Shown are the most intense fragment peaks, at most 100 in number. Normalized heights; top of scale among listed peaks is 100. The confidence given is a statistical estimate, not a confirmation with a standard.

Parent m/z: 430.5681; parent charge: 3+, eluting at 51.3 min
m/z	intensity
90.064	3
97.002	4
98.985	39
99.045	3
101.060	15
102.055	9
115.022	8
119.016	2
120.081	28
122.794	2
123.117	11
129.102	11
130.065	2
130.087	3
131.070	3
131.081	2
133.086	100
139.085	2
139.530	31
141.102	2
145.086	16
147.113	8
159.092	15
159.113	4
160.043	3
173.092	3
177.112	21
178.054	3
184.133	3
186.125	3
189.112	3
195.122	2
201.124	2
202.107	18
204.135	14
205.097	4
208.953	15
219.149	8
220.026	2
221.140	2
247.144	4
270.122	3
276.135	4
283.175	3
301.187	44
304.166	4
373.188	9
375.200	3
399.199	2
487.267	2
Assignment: VFGALSVEWPGK
Confidence: very strong
Runners-up: none found
PTMs: none; Elemental formula: C62H92N14O16; Calculated monoisotopic mass: 1288.6816 Da; Bond coverage: 7 of 11; Precursor neutral mass: 1288.682 Da; Residues the ladder does not order: V1-F2, L5-E8
Ions assigned: 102.055 [immonium E]; 120.081 [immonium F]; 129.102 [y1-18]; 130.087 [y1-17]; 147.113 [y1]; 159.092 [immonium W]; 186.125 [y2-18]; 204.135 [y2]; 219.149 [a2]; 247.144 [b2]; 276.135 [FGA internal]; 283.175 [y3-18]; 301.187 [y3]; 304.166 [b3]; 375.200 [b4]; 487.267 [y4]

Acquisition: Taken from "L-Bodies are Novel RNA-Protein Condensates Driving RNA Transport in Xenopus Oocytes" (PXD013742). organism=Xenopus laevis. Recorded for this sample: material: oocyte lysate, cross-linked, size-exclusion void-volume fractions; time: stage II oocyte. Proteins were cut into peptides with trypsin. Instrument for these spectra: Q Exactive.